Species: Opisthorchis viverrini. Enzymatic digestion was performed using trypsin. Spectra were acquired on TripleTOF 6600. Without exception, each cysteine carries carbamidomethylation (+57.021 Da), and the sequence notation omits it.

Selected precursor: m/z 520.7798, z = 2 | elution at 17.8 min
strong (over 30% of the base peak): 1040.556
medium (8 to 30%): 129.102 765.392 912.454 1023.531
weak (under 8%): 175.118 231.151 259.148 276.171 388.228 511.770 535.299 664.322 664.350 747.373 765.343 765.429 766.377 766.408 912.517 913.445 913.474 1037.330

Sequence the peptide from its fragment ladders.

Charge 2+ and m/z 520.7798 put the neutral mass of the precursor at 1039.545 Da.

y ladder from the C-terminus, baseline water + proton = 19.018:
y1 175.118: +156.100 = R
y3 388.228: +213.110 = a gap consistent with G + R, or N + V
y4 535.299: +147.071 = F
y5 664.350: +129.051 = E
y6 765.392: +101.042 = T
y7 912.454: +147.062 = F
MH+ - last y ion: 128.10 = K

Together the steps give KFTEF{213.110}R, with each open stretch written as its mass.

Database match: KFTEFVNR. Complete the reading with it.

Gap 213.110 -> VN (213.111)
Its calculated mass is 1039.545 Da, and the precursor gives 1039.545.

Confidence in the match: secure
Marked peaks:
- 175.12: y1
- 259.15: b2-NH3
- 276.17: b2
- 388.23: y3
- 511.77: prec-H2O^2
- 535.30: y4
- 664.35: y5
- 747.37: y6-H2O
- 765.39: y6
- 766.41: y6 M+1
- 912.45: y7
- 913.45: y7 M+1
- 1040.56: prec